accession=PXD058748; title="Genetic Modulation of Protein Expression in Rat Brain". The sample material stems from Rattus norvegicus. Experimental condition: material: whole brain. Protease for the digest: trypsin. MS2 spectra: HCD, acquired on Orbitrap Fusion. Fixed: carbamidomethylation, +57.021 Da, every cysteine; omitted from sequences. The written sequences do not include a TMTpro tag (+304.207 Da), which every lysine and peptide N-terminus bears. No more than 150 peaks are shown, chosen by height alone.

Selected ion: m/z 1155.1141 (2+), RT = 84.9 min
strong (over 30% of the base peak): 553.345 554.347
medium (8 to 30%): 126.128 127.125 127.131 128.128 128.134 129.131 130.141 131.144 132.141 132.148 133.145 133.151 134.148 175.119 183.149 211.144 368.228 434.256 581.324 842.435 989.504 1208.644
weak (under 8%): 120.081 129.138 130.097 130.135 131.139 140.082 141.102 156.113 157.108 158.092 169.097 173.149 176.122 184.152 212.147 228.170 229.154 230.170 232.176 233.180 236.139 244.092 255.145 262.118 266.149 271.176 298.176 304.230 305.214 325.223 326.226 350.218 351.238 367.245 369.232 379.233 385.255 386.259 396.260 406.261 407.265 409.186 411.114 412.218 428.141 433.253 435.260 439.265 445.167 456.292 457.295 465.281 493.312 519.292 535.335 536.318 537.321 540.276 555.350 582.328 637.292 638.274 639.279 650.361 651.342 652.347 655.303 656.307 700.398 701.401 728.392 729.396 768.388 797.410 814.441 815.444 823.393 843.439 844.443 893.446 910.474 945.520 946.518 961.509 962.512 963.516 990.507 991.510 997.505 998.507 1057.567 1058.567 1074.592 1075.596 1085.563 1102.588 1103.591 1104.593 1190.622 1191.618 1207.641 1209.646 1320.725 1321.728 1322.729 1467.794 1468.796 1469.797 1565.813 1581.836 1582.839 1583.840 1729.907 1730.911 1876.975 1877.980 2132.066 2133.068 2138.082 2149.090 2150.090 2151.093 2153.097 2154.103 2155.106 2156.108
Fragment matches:
y1 175.119
y3 385.255
y4 456.292
y5 553.345
y8 910.474
y9 997.505
y11 1207.641
y12 1320.725
y13 1467.794
y14 1581.836
b1 434.256
b2 581.324
b3 728.392
b4 842.435
b5 989.504
b6 1102.588
y1-H2O 157.108
y1-NH3 158.092
y2-NH3 271.176
y3-H2O 367.245
y3-NH3 368.228
y4-NH3 439.265
y5-NH3 536.318
y6-H2O 650.361
y6-NH3 651.342
y8-NH3 893.446
y11-NH3 1190.622
b6-NH3 1085.563
a1 406.261
a3 700.398
a4 814.441
a5 961.509
a6 1074.592
internal PA-CO 141.102
internal PA 169.097
internal LP-CO 183.149
internal LP 211.144
internal QD 244.092
internal FN 262.118
internal PAP 266.149
internal PLS 298.176
internal PAPI 379.233
internal FFN 409.186
internal PLSN 412.218
internal SNQD 445.167
internal PLSNQ 540.276
internal PLSNQD 655.303
immonium F 120.081
tag ion 305.214
reporter 126.128
reporter 127.125
reporter 127.131
reporter 128.128
reporter 128.134
reporter 129.131
reporter 129.138
reporter 130.135
reporter 130.141
reporter 131.139
reporter 131.144
reporter 132.141
reporter 132.148
reporter 133.145
reporter 133.151
reporter 134.148
y1 isotope 176.122
internal LP-CO isotope 184.152
internal LP isotope 212.147
y3-NH3 isotope 369.232
y3 isotope 386.259
a1 isotope 407.265
b1 isotope 435.260
y4 isotope 457.295
y5-NH3 isotope 537.321
y5 isotope 554.347
y5 2nd isotope 555.350
b2 isotope 582.328
y6-NH3 isotope 652.347
internal PLSNQD isotope 656.307
a3 isotope 701.401
b3 isotope 729.396
a4 isotope 815.444
b4 isotope 843.439
b4 2nd isotope 844.443
a5 isotope 962.512
a5 2nd isotope 963.516
b5 isotope 990.507
b5 2nd isotope 991.510
y9 isotope 998.507
a6 isotope 1075.596
b6 isotope 1103.591
b6 2nd isotope 1104.593
y11-NH3 isotope 1191.618
y11 isotope 1208.644
y11 2nd isotope 1209.646
y12 isotope 1321.728
y12 2nd isotope 1322.729
Sequence: EFFNFLPLSNQDPAPIR
Confidence: 99%
Modified residues: only the fixed ones
Formula: C102[13C]7H162N24[15N]2O29
Mass error: -1.7 ppm
Cleavages seen: 12 of 16
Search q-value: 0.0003
Species: Rattus norvegicus
Order not fixed by the main ion series: P7-L8, N10-D12, P15-I16